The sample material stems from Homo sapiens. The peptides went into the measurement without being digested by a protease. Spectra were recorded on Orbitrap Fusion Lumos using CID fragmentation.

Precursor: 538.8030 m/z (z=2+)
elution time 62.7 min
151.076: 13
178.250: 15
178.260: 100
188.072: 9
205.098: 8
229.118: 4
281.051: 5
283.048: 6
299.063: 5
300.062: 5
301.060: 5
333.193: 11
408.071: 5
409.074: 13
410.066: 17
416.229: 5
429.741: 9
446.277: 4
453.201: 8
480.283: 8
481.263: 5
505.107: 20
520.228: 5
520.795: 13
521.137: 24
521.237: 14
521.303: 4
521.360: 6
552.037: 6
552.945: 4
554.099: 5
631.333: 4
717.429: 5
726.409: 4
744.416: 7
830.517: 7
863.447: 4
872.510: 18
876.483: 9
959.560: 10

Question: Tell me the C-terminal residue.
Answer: Tryptophan, symbol W.

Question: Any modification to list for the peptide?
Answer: Modifications to report: none.

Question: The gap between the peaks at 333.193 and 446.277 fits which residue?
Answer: Difference 113.084, in line with leucine or isoleucine (L/I) (residue mass 113.084).

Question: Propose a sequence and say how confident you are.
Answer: {"LSSTEILKW": "99%"}

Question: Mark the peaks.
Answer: y1 205.098, y2 333.193, y7-18^2 429.741, y3 446.277, b6 631.333, b7-18 726.409, b7 744.416, b8 872.510, y7 876.483